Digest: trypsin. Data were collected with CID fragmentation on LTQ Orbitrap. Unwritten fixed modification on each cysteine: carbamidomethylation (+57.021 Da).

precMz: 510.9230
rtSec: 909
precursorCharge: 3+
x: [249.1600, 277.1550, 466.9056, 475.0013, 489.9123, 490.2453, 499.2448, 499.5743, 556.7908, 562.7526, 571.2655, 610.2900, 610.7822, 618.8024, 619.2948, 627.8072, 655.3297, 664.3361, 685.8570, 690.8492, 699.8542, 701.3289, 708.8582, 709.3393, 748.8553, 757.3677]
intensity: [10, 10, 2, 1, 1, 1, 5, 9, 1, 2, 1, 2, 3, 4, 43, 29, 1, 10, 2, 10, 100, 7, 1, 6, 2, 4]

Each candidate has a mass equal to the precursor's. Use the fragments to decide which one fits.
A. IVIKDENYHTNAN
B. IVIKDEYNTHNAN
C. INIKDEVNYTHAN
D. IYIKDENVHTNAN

D. Matching b and y ions: 4 for A, 3 for B, 3 for C and 7 for D.

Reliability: confident, 99%
Interpreted peaks:
b12(2+)	699.8542
y11-NH3(2+)	619.2948
y11(2+)	627.8072
b11(2+)	664.3361
b12-H2O(2+)	690.8492
a2	249.1600
b2	277.1550
y12(2+)	709.3393
y11-H2O(2+)	618.8024
y10-NH3(2+)	562.7526
y10(2+)	571.2655
b9(2+)	556.7908
b11-H2O(2+)	655.3297